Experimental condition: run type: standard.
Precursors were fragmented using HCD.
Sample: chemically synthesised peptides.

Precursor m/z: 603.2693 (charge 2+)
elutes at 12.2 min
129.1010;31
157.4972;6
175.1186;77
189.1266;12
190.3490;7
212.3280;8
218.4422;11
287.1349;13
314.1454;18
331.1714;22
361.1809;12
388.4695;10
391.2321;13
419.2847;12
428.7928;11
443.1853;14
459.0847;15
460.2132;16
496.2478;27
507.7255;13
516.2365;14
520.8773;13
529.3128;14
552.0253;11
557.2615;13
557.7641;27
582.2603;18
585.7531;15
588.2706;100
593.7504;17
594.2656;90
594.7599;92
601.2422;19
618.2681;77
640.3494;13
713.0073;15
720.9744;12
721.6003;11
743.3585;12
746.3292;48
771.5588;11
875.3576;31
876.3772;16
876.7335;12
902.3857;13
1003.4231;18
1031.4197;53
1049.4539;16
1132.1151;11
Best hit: SSREQPC(cam)GER
Confidence: firm
Molecular formula: C45H76N18O19S
Calculated mass: 1204.5255 Da
Residues whose order the peaks leave open: P6-C7
Fragment annotation: y1 = 175.1186, y2-NH3 = 287.1349, b3-NH3 = 314.1454, b3 = 331.1714, y3 = 361.1809, b4-NH3 = 443.1853, b4 = 460.2132, y8-NH3++ = 507.7255, y8++ = 516.2365, b5 = 588.2706, parent-H2O++ = 594.2656, parent-NH3++ = 594.7599, y5-NH3 = 601.2422, y5 = 618.2681, y6 = 746.3292, y7 = 875.3576, b8 = 902.3857, a9 = 1003.4231, b9 = 1031.4197